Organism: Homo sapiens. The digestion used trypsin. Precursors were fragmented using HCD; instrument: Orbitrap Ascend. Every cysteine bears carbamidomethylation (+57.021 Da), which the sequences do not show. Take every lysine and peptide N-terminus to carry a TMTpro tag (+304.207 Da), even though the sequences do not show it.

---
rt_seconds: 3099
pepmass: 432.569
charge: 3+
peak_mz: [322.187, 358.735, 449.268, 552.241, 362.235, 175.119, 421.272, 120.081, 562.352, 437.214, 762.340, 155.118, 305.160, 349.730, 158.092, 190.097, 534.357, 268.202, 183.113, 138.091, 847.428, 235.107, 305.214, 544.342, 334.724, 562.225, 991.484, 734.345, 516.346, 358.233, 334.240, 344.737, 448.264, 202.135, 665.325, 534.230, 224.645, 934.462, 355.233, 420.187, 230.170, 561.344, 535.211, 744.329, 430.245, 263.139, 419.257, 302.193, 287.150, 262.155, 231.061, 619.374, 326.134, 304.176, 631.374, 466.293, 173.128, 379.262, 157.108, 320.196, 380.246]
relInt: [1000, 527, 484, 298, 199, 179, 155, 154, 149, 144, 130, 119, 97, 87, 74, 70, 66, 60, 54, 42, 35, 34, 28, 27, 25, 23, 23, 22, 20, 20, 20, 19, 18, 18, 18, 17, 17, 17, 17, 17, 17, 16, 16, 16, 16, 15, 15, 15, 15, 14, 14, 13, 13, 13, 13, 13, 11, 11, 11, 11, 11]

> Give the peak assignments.
175.119: y1 +R, 322.187: y2 +F, 437.214: y3 +D, 552.241: y4 +D, 665.325: y5 +L, 734.345: y6 +S[Dehydrated], 847.428: y7 +L, 934.462: y8 +S, 362.235: b1 +G, 449.268: b2 +S, 562.352: b3 +L, 631.374: b4 +S[Dehydrated], 157.108: y1-H2O, 158.092: y1-NH3, 304.176: y2-H2O, 305.160: y2-NH3, 420.187: y3-NH3, 534.230: y4-H2O, 535.211: y4-NH3, 544.342: b3-H2O, 334.240: a1, 421.272: a2, 534.357: a3, 155.118: internal-LS[Dehydrated]-CO, 183.113: internal-LS[Dehydrated], 231.061: internal-DD, 120.081: imm(F), 305.214: tag ion

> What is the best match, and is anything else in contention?
1) GSLS[Dehydrated]LDDFR - good, 90%

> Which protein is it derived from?
Sorting nexin-14 (SNX14, Q9Y5W7), residues 484 to 492.

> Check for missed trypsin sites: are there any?
No site was missed.

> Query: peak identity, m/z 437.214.
The peak at m/z 437.214 is assigned to y3, which represents the last 3 residues (DFR), charge 1+.